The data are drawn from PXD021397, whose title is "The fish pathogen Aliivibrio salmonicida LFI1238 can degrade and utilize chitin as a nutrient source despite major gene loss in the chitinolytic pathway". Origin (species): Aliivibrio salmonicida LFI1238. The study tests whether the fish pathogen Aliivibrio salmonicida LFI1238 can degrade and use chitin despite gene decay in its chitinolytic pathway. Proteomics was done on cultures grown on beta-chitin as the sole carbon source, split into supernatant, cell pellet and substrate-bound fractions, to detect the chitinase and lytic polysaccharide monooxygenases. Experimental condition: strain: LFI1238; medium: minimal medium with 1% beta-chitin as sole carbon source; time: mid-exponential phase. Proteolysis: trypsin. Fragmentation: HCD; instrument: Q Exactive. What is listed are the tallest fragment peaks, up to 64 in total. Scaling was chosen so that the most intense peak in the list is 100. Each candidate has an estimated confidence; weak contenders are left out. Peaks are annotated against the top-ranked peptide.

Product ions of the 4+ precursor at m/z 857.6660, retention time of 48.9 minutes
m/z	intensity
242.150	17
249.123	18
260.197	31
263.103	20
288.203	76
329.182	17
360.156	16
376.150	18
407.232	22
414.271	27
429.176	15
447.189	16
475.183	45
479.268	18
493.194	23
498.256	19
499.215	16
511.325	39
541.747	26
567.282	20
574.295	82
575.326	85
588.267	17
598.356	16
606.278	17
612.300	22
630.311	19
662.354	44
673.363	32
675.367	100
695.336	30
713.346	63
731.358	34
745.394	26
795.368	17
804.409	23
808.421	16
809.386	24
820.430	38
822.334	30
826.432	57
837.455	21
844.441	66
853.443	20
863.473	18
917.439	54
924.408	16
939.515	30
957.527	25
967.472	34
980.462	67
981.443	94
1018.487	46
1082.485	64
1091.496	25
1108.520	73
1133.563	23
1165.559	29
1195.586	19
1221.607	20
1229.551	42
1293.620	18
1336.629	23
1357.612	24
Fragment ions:
| m/z | ion |
|---|---|
| 242.15 | int(LGA) |
| 260.20 | y(2) |
| 329.18 | int(GSAI) |
| 407.23 | y(3) |
| 414.27 | y(4)-CH4SO |
| 498.26 | b(5)-H2O |
| 511.33 | y(5)-CH4SO |
| 541.75 | y(10)^2+ |
| 575.33 | y(5) |
| 598.36 | y(6)-CH4SO |
| 606.28 | y(11)-H2O^2+ |
| 662.35 | y(6) |
| 713.35 | b(8)-H2O |
| 731.36 | b(8) |
| 745.39 | y(7)-CH4SO |
| 809.39 | y(7) |
| 826.43 | b(9)-H2O |
| 844.44 | b(9) |
| 917.44 | y(9)-CH4SO |
| 924.41 | y(8) |
| 939.52 | b(10)-H2O |
| 957.53 | b(10) |
| 981.44 | y(9) |
| 1018.49 | y(10)-CH4SO |
| 1082.49 | y(10) |
| 1165.56 | y(11)-CH4SO |
| 1229.55 | y(11) |
| 1293.62 | y(13)-CH4SO |
| 1357.61 | y(13) |
Rank 1: TLTEAGSAIILGAQNSDLNNSGAFTGDM[Oxidation]SPAM[Oxidation]LK (90%)
Elemental formula: C143H235N39O54S2
Calculated mass: 3426.6283 Da
Intensity explained: 50%
From protein: Triosephosphate isomerase (tpiA, B6EPI8)
Protein positions: 53-86
Precursor neutral mass: 3426.635 Da